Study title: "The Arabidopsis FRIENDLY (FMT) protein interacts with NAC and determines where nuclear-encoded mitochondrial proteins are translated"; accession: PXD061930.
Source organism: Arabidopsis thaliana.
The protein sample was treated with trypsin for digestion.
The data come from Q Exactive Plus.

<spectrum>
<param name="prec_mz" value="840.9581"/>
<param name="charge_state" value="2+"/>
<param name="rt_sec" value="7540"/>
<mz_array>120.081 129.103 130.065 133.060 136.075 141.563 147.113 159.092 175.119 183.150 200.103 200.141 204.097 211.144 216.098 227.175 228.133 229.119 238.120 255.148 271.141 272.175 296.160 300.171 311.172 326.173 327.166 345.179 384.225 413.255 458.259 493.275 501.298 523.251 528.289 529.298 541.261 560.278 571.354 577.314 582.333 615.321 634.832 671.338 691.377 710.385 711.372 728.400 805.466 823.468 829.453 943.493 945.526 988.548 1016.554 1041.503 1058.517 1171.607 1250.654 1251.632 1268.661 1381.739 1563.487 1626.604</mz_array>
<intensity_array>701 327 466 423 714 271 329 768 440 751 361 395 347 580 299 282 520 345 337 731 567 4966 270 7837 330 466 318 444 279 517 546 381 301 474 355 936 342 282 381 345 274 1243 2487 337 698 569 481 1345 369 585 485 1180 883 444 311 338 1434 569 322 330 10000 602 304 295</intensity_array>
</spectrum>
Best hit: WLIPLDNTISQQPR, 99%
Elemental formula: C76H121N21O22 | Precursor mass error: +1.3 ppm | Residues whose order the peaks leave open: W1-L2
Interpreted peaks:
* 159.092 = imm. W
* 175.119 = y1
* 183.150 = internal IP-CO
* 211.144 = internal IP
* 216.098 = internal NT
* 227.175 = internal LI
* 229.119 = internal LD
* 255.148 = y2-NH3
* 272.175 = y2
* 300.171 = b2
* 326.173 = internal PLD
* 413.255 = b3
* 528.289 = y4
* 541.261 = internal PLDNT
* 615.321 = y5
* 634.832 = y11++
* 691.377 = y12++
* 711.372 = y6-NH3
* 728.400 = y6
* 829.453 = y7
* 943.493 = y8
* 1041.503 = y9-NH3
* 1058.517 = y9
* 1171.607 = y10
* 1250.654 = y11-H2O
* 1251.632 = y11-NH3
* 1268.661 = y11
* 1381.739 = y12